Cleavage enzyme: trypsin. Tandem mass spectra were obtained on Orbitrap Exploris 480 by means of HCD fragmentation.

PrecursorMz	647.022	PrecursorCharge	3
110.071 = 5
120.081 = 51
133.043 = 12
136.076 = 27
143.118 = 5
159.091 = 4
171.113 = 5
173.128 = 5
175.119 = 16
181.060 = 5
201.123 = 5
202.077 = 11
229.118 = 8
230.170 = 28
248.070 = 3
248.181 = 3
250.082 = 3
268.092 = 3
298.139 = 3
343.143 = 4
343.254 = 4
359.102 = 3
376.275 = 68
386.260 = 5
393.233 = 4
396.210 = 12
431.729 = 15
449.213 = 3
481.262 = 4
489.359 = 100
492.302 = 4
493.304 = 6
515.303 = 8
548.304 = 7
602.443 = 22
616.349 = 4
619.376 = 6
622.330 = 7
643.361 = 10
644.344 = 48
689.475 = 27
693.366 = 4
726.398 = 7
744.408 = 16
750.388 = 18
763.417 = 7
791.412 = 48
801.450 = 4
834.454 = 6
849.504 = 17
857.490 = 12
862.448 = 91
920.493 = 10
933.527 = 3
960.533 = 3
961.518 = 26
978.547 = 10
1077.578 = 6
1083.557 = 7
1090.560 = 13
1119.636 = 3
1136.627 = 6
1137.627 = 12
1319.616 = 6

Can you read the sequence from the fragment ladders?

At charge 3+, a precursor m/z of 647.022 gives a neutral mass of 1938.044 Da.

The y ions, taken from the C-terminus, build up from water plus a proton (19.018):
y1 376.275: +357.257 = K(+229.16)
y2 489.359: +113.084 = L/I
y3 602.443: +113.084 = L/I
y4 689.475: +87.032 = S
y5 849.504: +160.029 = C(+57.02)
y6 978.547: +129.043 = E
From: last y ion; to: whole peptide (MH+); difference: 960.50 = a gap, left open

Take a proton (1.007) as the start and read the b series from the N-terminus:
b 386.260: +385.253 = a gap, perhaps R, or G + V, after taking off the terminal +229.16
b 515.303: +129.043 = E
b 644.344: +129.041 = E
b 791.412: +147.068 = F
b 862.448: +71.036 = A
b 961.518: +99.070 = V
b 1090.560: +129.042 = E

These singly charged ions give only part of the sequence: [385.253 Da]EEFAVEC[+57.0215]SLLK[+229.1629]. Any L could be I.

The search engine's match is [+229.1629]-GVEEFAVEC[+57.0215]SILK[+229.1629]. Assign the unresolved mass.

[+229.1629]-GV accounts for the 385.253 gap (calc. 385.253).
Whole peptide: calculated 1938.054 Da, measured 1938.044.

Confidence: probable
Peak identities:
  120.081 imm. F
  133.043 imm. C(cam)
  143.118 internal-AV-28
  171.113 internal-AV
  173.128 internal-SI-28
  201.123 internal-SI
  229.118 internal-VE
  230.170 intact tag
  248.070 internal-C[+57.0215]S
  376.275 y1
  386.260 b2
  481.262 y6-17^2
  489.359 y2
  515.303 b3
  602.443 y3
  616.349 a4
  644.344 b4
  689.475 y4
  763.417 a5
  791.412 b5
  834.454 a6
  849.504 y5
  862.448 b6
  933.527 a7
  960.533 y6-18
  961.518 b7
  978.547 y6
  1090.560 b8
  1319.616 b10-18